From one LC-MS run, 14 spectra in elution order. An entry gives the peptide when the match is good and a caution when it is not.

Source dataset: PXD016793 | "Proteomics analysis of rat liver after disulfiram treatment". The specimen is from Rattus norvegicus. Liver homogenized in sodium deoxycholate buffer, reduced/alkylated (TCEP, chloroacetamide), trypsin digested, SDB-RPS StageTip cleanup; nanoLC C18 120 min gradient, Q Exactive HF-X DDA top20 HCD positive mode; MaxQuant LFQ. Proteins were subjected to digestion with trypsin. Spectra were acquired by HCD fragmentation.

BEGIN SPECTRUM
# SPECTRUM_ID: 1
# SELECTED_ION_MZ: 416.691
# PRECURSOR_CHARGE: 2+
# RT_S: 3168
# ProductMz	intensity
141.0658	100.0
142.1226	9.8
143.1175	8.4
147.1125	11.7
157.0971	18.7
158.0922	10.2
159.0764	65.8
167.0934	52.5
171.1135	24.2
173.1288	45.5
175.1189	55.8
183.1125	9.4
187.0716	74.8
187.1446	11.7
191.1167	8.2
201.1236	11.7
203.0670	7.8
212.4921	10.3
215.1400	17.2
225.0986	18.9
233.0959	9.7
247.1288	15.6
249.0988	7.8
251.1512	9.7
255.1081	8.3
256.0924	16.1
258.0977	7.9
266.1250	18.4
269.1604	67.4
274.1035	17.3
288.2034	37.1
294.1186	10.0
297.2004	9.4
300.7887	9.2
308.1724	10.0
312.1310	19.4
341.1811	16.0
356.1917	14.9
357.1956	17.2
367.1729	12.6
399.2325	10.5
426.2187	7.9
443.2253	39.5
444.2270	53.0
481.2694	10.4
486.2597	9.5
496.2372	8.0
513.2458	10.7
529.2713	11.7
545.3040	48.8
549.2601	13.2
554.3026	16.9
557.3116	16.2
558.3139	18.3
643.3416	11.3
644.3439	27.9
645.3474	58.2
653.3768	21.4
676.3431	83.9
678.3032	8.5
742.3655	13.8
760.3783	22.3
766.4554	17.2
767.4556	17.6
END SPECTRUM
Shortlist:
1) GPEWMGR (confidence 0.90)
Matched intensity: 6%
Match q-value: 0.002
Measured neutral mass: 831.367 Da
Residues the ladder does not order: G1-P2, W4-G6
Peak assignments: 158.0922 = y1-NH3, 175.1189 = y1, 549.2601 = y4, 678.3032 = y5

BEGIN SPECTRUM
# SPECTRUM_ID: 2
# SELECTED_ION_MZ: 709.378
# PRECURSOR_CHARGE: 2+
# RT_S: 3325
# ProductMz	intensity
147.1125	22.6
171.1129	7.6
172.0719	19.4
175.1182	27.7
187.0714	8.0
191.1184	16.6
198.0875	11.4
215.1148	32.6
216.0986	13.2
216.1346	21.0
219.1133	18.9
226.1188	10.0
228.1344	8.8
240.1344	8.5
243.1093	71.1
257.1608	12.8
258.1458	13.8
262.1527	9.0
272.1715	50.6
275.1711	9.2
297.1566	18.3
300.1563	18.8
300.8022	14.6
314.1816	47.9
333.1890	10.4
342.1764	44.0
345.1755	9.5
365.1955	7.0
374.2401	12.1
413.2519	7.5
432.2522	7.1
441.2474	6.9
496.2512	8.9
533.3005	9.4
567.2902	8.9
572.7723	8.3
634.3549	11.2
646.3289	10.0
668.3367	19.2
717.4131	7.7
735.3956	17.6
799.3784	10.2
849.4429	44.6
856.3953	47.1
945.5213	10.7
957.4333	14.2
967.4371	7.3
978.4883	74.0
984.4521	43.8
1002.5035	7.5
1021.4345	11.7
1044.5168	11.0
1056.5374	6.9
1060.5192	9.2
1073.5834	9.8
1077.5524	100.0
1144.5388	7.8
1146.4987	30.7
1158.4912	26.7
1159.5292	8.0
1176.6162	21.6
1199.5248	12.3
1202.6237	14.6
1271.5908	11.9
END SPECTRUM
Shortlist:
1) SKEQEVTELVQK (confidence 0.99)
Matched intensity: 12%
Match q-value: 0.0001
Measured neutral mass: 1416.741 Da
Residues the ladder does not order: S1-K2, E5-V6, T7-L9
Peak assignments: 147.1125 = y1, 216.1346 = b2, 257.1608 = y2-H2O, 258.1458 = y2-NH3, 275.1711 = y2, 345.1755 = b3, 374.2401 = y3, 717.4131 = y6, 945.5213 = y8, 1044.5168 = b9, 1073.5834 = y9, 1202.6237 = y10

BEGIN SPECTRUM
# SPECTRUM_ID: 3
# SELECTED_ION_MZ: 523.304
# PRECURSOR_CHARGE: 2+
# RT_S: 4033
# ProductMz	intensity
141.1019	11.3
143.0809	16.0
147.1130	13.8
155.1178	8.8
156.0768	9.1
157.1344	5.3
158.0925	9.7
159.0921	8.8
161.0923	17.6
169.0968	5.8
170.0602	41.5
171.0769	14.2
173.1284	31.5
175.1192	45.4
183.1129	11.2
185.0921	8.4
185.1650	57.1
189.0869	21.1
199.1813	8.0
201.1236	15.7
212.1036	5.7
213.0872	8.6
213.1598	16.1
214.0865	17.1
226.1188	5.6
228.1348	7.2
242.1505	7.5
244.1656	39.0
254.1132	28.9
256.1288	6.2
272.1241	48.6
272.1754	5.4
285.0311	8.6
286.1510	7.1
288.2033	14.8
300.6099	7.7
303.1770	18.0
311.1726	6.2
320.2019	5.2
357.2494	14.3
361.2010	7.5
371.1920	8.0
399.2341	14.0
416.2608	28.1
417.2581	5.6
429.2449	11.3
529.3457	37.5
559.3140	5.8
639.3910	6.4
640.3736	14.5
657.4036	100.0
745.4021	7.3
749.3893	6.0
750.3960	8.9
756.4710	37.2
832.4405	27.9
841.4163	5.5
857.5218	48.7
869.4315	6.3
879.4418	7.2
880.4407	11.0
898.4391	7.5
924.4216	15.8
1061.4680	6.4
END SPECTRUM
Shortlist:
1) STTVQLLQR (confidence 0.99)
Matched intensity: 51%
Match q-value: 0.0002
Measured neutral mass: 1044.593 Da
Residues the ladder does not order: S1-T2
Peak assignments: 158.0925 = y1-NH3, 161.0923 = a2, 171.0769 = b2-H2O, 173.1284 = int TV-CO, 175.1192 = y1, 183.1129 = int TV-H2O, 189.0869 = b2, 201.1236 = int TV, 228.1348 = int VQ, 242.1505 = int QL, 272.1241 = b3-H2O, 286.1510 = y2-NH3, 303.1770 = y2, 371.1920 = b4-H2O, 399.2341 = y3-NH3, 416.2608 = y3, 529.3457 = y4, 640.3736 = y5-NH3, 657.4036 = y5, 756.4710 = y6, 857.5218 = y7

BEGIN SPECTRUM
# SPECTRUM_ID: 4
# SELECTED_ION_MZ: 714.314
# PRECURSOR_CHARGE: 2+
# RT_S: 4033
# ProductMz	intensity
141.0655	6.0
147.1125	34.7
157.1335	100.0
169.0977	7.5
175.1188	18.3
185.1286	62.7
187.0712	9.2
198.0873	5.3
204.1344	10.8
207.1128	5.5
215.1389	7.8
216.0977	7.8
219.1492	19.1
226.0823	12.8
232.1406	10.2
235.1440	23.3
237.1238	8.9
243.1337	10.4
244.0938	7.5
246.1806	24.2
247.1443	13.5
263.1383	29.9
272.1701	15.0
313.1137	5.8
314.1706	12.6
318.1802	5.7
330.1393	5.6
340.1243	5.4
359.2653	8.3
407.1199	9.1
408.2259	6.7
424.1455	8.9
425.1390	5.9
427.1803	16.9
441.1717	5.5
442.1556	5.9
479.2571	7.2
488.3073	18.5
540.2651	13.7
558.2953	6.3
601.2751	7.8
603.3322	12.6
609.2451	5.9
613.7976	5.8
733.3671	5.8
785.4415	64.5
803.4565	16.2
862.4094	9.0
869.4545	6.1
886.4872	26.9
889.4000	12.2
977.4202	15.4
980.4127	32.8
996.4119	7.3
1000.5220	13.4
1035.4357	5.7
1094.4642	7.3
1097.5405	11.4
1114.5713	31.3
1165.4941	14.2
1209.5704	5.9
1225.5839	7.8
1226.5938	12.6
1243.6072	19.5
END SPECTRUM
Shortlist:
1) GETYDEC[+57.0215]VLEGR (confidence 0.90)
Matched intensity: 5%
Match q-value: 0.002
Measured neutral mass: 1426.613 Da
Residues the ladder does not order: G1-E2, T3-D5, C7-E10
Peak assignments: 175.1188 = y1, 187.0712 = b2, 232.1406 = y2, 733.3671 = y6, 862.4094 = y7

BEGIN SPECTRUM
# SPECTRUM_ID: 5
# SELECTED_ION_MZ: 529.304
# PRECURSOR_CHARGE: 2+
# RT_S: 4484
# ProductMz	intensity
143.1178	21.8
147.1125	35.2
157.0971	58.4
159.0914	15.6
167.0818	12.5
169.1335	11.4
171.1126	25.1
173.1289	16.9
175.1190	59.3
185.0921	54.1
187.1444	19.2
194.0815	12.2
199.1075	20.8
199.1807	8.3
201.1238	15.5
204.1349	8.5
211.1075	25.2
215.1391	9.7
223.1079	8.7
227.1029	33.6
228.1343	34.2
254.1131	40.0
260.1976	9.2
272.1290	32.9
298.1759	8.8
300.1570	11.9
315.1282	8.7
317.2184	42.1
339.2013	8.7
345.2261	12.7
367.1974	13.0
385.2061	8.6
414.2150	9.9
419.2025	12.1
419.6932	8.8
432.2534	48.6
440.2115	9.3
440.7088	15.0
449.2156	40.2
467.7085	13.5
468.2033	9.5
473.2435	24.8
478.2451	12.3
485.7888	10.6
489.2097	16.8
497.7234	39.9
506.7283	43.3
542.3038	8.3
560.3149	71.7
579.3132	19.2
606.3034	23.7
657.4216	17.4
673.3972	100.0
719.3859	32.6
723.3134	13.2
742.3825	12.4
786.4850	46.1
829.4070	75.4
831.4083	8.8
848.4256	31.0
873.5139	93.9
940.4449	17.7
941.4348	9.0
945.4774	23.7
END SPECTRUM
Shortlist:
1) SPSLLQSGIR (confidence 0.99)
Matched intensity: 47%
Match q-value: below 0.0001
Measured neutral mass: 1056.593 Da
Residues the ladder does not order: G8-I9
Peak assignments: 143.1178 = int GI-CO, 157.0971 = a2, 167.0818 = b2-H2O, 171.1126 = int GI, 173.1289 = int SL-CO, 175.1190 = y1, 185.0921 = b2, 201.1238 = int SL, 254.1131 = b3-H2O, 272.1290 = b3, 298.1759 = int PSL, 345.2261 = y3, 367.1974 = b4-H2O, 385.2061 = b4, 432.2534 = y4, 485.7888 = y9++, 542.3038 = y5-H2O, 560.3149 = y5, 673.3972 = y6, 786.4850 = y7, 873.5139 = y8
Looks chimeric with: IPEIQATMR/2 at m/z 529.79, with 478.2451 = y4, 606.3034 = y5, 719.3859 = y6, 848.4256 = y7, 945.4774 = y8

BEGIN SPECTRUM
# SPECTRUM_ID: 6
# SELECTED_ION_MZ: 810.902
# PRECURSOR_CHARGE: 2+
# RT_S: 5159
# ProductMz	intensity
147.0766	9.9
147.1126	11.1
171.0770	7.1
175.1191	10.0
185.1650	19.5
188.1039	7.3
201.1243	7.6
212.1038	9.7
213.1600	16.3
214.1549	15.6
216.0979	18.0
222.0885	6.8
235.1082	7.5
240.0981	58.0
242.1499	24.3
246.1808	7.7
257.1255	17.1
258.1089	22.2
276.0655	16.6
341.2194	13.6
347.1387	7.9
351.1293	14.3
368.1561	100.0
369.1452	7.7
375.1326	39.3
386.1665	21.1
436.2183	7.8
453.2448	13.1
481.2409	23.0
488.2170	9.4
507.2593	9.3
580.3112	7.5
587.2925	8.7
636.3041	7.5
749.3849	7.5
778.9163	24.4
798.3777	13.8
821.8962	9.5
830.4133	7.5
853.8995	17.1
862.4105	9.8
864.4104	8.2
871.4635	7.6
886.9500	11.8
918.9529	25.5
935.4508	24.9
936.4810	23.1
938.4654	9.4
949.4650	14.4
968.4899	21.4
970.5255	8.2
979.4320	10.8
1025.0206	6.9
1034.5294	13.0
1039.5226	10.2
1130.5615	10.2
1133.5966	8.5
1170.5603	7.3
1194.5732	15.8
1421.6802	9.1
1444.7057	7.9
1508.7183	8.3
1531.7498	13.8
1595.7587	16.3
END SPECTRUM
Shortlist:
1) C[+57.0215]DVIVVGGGISGM[+15.9949]AAAK (confidence 0.90)
Matched intensity: 15%
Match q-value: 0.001
Measured neutral mass: 1619.789 Da
Residues the ladder does not order: C1-D2, V6-G12, M13-A16
Peak assignments: 147.1126 = y1, 201.1243 = y2-NH3, 276.0655 = b2, 347.1387 = a3, 375.1326 = b3, 488.2170 = b4, 507.2593 = y5, 871.4635 = y11-CH4SO, 970.5255 = y12-CH4SO, 1034.5294 = y12, 1039.5226 = b11-H2O, 1133.5966 = y13

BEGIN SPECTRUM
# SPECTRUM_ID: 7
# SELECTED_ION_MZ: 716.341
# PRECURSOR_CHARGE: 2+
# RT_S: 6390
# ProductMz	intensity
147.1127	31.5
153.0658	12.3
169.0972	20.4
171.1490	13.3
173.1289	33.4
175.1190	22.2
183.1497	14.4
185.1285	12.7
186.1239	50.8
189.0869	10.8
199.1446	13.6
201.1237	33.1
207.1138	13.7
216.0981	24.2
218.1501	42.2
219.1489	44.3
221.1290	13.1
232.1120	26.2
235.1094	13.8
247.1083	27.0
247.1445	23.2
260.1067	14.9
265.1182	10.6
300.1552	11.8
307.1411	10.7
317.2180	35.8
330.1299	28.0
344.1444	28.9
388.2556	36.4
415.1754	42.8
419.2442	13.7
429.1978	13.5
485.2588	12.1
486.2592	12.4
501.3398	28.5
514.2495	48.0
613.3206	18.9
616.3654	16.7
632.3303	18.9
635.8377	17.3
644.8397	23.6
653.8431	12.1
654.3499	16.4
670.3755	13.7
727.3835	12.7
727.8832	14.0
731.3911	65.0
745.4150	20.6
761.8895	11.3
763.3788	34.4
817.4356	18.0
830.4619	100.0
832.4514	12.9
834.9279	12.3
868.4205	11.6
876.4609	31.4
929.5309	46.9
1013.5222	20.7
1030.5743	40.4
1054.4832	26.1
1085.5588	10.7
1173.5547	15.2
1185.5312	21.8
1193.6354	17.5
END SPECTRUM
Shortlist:
1) VFMGEAFTIEC[+57.0215]K (confidence 0.90)
Matched intensity: 11%
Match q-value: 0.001
Measured neutral mass: 1430.667 Da
Residues the ladder does not order: V1-F2, G4-E5, A6-E10
Peak assignments: 147.1127 = y1, 219.1489 = a2, 247.1445 = b2, 307.1411 = y2, 868.4205 = y7, 1054.4832 = y9, 1185.5312 = y10
Looks chimeric with: GKPIHHFISTSTFSQYTVVDDIAVAK/4 at m/z 716.13, with 186.1239 = b2, 218.1501 = y2, 317.2180 = y3, 388.2556 = y4, 501.3398 = y5, 616.3654 = y6, 670.3755 = b6, 731.3911 = y7, 830.4619 = y8, 929.5309 = y9, 1030.5743 = y10, 1193.6354 = y11

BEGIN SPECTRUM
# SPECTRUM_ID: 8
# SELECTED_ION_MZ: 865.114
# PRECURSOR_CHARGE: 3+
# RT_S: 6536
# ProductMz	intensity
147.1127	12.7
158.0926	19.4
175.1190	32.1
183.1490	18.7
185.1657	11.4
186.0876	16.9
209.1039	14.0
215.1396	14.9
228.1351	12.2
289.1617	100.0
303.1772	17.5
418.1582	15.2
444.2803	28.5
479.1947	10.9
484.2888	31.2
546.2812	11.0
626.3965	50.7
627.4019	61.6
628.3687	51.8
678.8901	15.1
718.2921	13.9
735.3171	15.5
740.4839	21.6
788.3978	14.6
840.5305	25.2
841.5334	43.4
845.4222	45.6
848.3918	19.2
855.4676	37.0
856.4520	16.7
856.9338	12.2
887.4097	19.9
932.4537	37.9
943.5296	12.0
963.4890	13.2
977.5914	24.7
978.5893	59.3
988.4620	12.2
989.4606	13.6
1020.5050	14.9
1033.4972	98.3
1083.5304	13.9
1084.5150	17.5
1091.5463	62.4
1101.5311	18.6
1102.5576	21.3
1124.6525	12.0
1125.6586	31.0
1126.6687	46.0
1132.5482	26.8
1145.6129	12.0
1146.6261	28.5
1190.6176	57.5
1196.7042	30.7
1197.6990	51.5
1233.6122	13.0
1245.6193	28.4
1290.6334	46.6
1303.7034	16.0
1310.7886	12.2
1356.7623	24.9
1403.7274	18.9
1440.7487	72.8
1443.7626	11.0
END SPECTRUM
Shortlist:
1) AHSPILNTEGAVIGTVTSGC[+57.0215]PSPSLK (confidence 0.99)
Matched intensity: 32%
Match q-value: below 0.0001
Measured neutral mass: 2592.320 Da
Residues the ladder does not order: A1-H2, S3-E9, T15-V16, P21-S22, P23-L25
Peak assignments: 147.1127 = y1, 209.1039 = b2, 228.1351 = int GAV, 444.2803 = y4, 546.2812 = b11++, 628.3687 = y6, 788.3978 = y7, 845.4222 = y8, 932.4537 = y9, 963.4890 = b9, 1020.5050 = b10, 1033.4972 = y10, 1091.5463 = b11, 1190.6176 = b12, 1233.6122 = y12, 1290.6334 = y13, 1303.7034 = b13, 1403.7274 = y14, 1443.7626 = b15-H2O

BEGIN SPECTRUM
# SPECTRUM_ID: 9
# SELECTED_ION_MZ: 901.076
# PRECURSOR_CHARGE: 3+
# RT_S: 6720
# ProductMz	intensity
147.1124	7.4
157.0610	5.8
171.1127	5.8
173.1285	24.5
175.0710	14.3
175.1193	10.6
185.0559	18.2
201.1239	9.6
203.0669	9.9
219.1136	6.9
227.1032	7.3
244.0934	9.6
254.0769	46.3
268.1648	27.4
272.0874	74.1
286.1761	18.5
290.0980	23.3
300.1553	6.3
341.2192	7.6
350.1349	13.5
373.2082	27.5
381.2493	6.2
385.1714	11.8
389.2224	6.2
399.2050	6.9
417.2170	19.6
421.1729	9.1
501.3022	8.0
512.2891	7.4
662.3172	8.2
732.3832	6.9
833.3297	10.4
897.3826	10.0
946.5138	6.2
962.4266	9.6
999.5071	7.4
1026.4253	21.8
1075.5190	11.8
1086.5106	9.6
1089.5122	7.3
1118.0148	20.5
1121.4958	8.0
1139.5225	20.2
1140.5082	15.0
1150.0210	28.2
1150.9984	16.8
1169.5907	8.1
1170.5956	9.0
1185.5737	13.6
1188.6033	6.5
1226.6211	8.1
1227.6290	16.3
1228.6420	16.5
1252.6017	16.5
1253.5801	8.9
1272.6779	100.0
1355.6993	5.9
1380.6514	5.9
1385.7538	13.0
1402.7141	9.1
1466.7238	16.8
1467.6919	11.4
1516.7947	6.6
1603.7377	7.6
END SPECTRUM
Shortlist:
1) DSSLGGDYM[+15.9949]GVHPMGLFWSM[+15.9949]KPEK (confidence 0.50)
2) DSSLGGDYM[+15.9949]GVHPM[+15.9949]GLFWSMKPEK (confidence 0.35)
Measured neutral mass: 2700.206 Da
Peak assignments for the leading candidate: 147.1124 = y1, 175.0710 = a2, 185.0559 = b2-H2O, 203.0669 = b2, 272.0874 = b3-H2O, 290.0980 = b3, 373.2082 = y3, 385.1714 = b4-H2O, 399.2050 = int PMGL, 501.3022 = y4, 1118.0148 = y20-CH4SO++, 1150.0210 = y20++, 1402.7141 = y12-CH4SO, 1466.7238 = y12

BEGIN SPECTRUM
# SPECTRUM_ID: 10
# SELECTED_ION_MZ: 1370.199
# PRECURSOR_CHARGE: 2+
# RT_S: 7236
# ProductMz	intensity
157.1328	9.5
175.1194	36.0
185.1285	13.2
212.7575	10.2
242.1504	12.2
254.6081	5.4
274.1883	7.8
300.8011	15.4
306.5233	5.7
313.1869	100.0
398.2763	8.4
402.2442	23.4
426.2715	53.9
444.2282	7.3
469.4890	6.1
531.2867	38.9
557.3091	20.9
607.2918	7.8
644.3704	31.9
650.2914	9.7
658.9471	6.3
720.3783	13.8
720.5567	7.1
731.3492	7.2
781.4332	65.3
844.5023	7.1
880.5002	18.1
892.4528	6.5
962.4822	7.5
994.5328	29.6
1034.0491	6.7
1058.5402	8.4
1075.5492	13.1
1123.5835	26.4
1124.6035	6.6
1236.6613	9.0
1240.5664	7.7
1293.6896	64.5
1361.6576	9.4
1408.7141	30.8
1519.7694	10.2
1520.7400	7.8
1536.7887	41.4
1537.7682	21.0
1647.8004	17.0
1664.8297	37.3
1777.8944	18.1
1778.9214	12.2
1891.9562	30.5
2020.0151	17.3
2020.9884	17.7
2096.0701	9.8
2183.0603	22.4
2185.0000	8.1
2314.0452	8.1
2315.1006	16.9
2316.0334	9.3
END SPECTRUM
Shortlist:
1) AIQIMYQNLQQDGLENVHLEQVR (confidence 0.99)
Matched intensity: 78%
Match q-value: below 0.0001
Measured neutral mass: 2738.383 Da
Residues the ladder does not order: A1-I2
Peak assignments: 157.1328 = a2, 175.1194 = y1, 185.1285 = b2, 242.1504 = int IQ, 274.1883 = y2, 313.1869 = b3, 398.2763 = a4, 402.2442 = y3, 426.2715 = b4, 531.2867 = y4, 557.3091 = b5, 644.3704 = y5, 720.3783 = b6, 781.4332 = y6, 880.5002 = y7, 962.4822 = b8, 994.5328 = y8, 1058.5402 = b9-NH3, 1075.5492 = b9, 1123.5835 = y9, 1236.6613 = y10, 1293.6896 = y11, 1361.6576 = precursor-NH3++, 1408.7141 = y12, 1519.7694 = y13-NH3, 1536.7887 = y13, 1647.8004 = y14-NH3, 1664.8297 = y14, 1777.8944 = y15, 1891.9562 = y16, 2020.0151 = y17, 2183.0603 = y18

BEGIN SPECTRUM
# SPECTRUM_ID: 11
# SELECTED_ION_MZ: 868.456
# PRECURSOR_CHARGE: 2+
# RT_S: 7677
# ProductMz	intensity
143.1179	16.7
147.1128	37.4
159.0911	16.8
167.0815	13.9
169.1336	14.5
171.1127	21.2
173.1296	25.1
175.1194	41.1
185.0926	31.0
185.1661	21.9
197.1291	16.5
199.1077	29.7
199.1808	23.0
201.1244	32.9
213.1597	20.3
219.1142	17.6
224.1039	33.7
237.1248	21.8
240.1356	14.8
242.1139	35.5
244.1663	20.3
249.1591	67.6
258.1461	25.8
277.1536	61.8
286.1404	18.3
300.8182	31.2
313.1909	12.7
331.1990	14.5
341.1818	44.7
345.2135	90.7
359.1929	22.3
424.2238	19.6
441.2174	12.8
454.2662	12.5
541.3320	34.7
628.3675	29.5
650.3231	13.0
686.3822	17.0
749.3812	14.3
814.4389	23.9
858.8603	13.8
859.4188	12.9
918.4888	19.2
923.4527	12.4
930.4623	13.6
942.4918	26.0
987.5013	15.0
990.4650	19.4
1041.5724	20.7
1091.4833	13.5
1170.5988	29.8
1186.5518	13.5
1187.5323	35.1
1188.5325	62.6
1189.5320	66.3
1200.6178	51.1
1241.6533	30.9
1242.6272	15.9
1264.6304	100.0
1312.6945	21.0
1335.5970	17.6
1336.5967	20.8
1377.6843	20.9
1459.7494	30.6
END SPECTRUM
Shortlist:
1) YIFAAEVQWSPVPTK (confidence 0.99)
Matched intensity: 31%
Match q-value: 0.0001
Measured neutral mass: 1734.897 Da
Residues the ladder does not order: Y1-I2, P11-V12, P13-T14
Peak assignments: 147.1128 = y1, 159.0911 = imm(W), 249.1591 = a2, 277.1536 = b2, 345.2135 = y3, 424.2238 = b3, 541.3320 = y5, 628.3675 = y6, 814.4389 = y7, 942.4918 = y8, 1041.5724 = y9, 1170.5988 = y10, 1241.6533 = y11, 1312.6945 = y12, 1459.7494 = y13
Looks chimeric with: GTTVLPMLSSVM[+15.9949]LDQK/2 at m/z 868.46, with 359.1929 = b4, 749.3812 = y6, 923.4527 = y8, 1264.6304 = y11

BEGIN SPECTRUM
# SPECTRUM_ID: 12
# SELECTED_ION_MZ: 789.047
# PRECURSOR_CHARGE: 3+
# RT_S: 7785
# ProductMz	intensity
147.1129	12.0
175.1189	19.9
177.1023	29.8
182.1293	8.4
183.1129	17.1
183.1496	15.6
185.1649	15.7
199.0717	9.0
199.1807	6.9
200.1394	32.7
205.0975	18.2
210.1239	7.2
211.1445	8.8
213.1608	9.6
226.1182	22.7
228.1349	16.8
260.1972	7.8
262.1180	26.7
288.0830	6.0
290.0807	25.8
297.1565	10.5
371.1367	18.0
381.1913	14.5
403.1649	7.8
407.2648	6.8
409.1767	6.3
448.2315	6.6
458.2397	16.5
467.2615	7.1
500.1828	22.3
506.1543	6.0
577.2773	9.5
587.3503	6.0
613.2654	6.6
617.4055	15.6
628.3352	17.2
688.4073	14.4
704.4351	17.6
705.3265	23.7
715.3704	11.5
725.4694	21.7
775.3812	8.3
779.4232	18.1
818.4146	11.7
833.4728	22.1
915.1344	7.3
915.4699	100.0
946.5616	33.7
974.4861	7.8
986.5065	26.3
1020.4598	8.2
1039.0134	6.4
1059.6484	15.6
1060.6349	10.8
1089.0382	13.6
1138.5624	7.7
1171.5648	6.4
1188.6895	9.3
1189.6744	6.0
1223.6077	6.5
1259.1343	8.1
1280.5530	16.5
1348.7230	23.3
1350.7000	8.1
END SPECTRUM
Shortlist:
1) LVATDGAFSMDGDVAPLQEIC[+57.0215]R (confidence 0.90)
Matched intensity: 30%
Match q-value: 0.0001
Measured neutral mass: 2364.119 Da
Residues the ladder does not order: L1-V2, A3-A7, F8-D13, I20-C21
Peak assignments: 175.1189 = y1, 185.1649 = a2, 213.1608 = b2, 288.0830 = int DGD, 403.1649 = int EIC[+57.0215], 448.2315 = y3, 458.2397 = y7++, 577.2773 = y4, 628.3352 = b7, 705.3265 = y5, 818.4146 = y6, 915.4699 = y7, 986.5065 = y8, 1280.5530 = b13

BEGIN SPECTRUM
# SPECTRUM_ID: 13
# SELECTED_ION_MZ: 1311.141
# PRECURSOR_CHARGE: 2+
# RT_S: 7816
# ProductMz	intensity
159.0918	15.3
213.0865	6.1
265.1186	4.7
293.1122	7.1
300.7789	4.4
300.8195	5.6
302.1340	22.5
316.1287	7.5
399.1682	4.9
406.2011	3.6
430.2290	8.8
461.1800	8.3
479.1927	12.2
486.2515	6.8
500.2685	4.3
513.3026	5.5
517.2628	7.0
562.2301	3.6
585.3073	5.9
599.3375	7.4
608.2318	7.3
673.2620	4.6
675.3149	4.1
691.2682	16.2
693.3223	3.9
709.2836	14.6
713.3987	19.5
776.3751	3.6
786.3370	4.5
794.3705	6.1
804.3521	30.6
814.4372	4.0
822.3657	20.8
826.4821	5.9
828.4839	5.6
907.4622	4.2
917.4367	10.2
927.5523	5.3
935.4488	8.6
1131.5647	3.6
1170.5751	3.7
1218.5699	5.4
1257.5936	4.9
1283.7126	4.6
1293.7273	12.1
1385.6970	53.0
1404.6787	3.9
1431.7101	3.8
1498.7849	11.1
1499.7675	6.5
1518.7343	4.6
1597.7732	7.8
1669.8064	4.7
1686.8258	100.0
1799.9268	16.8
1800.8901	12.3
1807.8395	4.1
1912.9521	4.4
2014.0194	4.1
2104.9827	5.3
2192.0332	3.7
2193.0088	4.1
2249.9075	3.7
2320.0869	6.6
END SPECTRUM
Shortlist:
1) EYWETLLPASGRPFC[+57.0215]PSLSKPDA (confidence 0.99)
Matched intensity: 69%
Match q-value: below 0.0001
Measured neutral mass: 2620.267 Da
Residues the ladder does not order: E1-Y2, P8-A9, G11-R12, P13-C15, P16-L18, P21-A23
Peak assignments: 159.0918 = imm(W), 213.0865 = int PD, 265.1186 = a2, 293.1122 = b2, 302.1340 = y3, 316.1287 = int WE, 430.2290 = y4, 461.1800 = b3-H2O, 479.1927 = b3, 513.3026 = int PSLSK, 517.2628 = y5, 608.2318 = b4, 691.2682 = b5-H2O, 709.2836 = b5, 794.3705 = a6, 804.3521 = b6-H2O, 814.4372 = y8, 822.3657 = b6, 917.4367 = b7-H2O, 935.4488 = b7, 1218.5699 = y11, 1257.5936 = b22-H2O++, 1385.6970 = b12-H2O, 1431.7101 = y13, 1518.7343 = y14, 1669.8064 = y16-NH3, 1686.8258 = y16, 1799.9268 = y17, 1807.8395 = b15, 2014.0194 = y19, 2104.9827 = b18, 2192.0332 = b19

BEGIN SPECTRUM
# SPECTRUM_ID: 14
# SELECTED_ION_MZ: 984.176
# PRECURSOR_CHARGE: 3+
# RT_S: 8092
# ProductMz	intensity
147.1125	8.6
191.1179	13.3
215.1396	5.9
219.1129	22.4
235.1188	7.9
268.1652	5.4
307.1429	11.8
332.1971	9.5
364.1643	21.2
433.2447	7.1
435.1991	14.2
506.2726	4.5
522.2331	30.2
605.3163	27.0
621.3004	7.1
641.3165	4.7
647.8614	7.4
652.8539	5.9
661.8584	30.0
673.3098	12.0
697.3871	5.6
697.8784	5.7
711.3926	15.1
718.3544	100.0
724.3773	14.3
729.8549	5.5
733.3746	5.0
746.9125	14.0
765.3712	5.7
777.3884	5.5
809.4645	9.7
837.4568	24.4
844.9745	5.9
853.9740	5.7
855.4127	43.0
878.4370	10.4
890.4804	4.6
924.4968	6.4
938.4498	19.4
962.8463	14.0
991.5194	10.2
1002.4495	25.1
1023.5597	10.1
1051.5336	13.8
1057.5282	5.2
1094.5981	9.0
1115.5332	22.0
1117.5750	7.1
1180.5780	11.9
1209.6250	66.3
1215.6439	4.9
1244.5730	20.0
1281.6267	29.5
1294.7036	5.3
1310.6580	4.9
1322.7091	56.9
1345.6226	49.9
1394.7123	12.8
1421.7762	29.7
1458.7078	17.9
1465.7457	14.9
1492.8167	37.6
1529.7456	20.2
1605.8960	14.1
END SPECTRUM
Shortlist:
1) AFLTGPHISVADLVAITELM[+15.9949]HPVSAGC[+57.0215]K (confidence 0.99)
Matched intensity: 92%
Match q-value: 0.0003
Measured neutral mass: 2949.506 Da
Residues the ladder does not order: A1-F2, G5-H7
Peak assignments: 147.1125 = y1, 191.1179 = a2, 215.1396 = int LT, 219.1129 = b2, 235.1188 = int PH, 307.1429 = y2, 332.1971 = b3, 364.1643 = y3, 433.2447 = b4, 435.1991 = y4, 522.2331 = y5, 605.3163 = b12++, 621.3004 = y6, 641.3165 = y12-CH4SO++, 652.8539 = b13-H2O++, 661.8584 = b13++, 673.3098 = y12++, 711.3926 = b14++, 718.3544 = y7, 724.3773 = b7, 729.8549 = y13++, 733.3746 = y14-CH4SO++, 746.9125 = b15++, 765.3712 = y14++, 809.4645 = a8, 837.4568 = b8, 844.9745 = b17-H2O++, 853.9740 = b17++, 855.4127 = y8, 924.4968 = b9, 938.4498 = y9-CH4SO, 962.8463 = precursor-CH4SO+++, 1002.4495 = y9, 1023.5597 = b10, 1051.5336 = y10-CH4SO, 1057.5282 = y20++, 1094.5981 = b11, 1115.5332 = y10, 1180.5780 = y11-CH4SO, 1209.6250 = b12, 1244.5730 = y11, 1281.6267 = y12-CH4SO, 1322.7091 = b13, 1345.6226 = y12, 1394.7123 = y13-CH4SO, 1421.7762 = b14, 1458.7078 = y13, 1465.7457 = y14-CH4SO, 1492.8167 = b15, 1529.7456 = y14, 1605.8960 = b16